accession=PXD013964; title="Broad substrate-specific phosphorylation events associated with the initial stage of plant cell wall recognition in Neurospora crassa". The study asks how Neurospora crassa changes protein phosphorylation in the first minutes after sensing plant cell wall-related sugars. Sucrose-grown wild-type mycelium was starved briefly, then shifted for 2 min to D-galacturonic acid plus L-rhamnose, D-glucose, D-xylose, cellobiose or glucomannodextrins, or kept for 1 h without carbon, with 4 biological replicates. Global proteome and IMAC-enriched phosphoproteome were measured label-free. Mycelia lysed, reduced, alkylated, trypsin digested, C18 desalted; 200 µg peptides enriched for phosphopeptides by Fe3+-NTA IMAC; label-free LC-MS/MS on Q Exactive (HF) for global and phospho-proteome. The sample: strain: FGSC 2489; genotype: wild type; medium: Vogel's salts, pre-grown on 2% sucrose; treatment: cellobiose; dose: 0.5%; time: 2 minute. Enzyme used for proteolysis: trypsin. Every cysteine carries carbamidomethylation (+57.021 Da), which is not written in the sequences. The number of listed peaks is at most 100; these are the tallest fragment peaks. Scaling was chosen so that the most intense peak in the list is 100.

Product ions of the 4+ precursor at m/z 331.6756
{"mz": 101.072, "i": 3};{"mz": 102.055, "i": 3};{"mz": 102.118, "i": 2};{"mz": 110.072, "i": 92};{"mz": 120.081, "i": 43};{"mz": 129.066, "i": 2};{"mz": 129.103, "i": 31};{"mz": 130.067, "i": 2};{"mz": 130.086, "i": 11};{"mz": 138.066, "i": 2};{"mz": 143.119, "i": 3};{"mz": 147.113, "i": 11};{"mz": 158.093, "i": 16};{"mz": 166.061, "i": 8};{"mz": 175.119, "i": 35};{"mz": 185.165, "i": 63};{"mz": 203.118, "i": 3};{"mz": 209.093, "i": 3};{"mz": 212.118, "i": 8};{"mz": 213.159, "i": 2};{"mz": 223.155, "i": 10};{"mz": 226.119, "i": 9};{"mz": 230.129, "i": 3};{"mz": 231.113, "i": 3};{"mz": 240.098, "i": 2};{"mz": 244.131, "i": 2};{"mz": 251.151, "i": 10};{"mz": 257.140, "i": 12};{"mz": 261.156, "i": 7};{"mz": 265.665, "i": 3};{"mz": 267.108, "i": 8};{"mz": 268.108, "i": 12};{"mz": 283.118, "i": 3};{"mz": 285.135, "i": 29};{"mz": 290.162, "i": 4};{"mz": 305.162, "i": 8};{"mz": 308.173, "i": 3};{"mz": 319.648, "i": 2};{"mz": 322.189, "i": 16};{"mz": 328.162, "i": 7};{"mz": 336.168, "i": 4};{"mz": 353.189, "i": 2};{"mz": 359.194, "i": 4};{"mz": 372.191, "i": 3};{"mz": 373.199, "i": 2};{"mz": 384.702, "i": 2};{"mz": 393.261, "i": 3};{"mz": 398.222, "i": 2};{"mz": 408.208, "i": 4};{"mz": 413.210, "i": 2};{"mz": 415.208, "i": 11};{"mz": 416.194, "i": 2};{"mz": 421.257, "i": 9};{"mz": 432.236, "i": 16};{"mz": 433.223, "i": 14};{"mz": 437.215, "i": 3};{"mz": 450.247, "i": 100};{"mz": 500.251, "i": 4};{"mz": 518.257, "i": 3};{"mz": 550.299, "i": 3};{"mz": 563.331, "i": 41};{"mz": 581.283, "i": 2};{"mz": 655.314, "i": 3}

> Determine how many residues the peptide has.
Peptide length = 11 residues.

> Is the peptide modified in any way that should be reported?
Negative.

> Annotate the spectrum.
imm. H (110.07) | imm. F (120.08) | y1-18 (129.10) | y1-17 (130.09) | y1 (147.11) | internal HLGL (421.26) | y5(2+) (328.16) | y2 (261.16) | y4-18 (500.25) | y9(3+) (359.19) | y10(3+) (408.21) | b2-18 (231.11) | internal HLG (308.17) | y4 (518.26) | imm. Q (101.07) | y5 (655.31) | y3-17 (372.19) | imm. E (102.06) | internal GLHE (437.22) | y6(2+) (384.70) | y5-17(2+) (319.65) | internal FHL (398.22) | y2-17 (244.13) | y7(2+) (413.21)

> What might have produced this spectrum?
TFHLGLHEQNK - confident, 99%

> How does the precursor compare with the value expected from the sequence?
Error in ppm: +0.1 (calculated m/z 331.6756).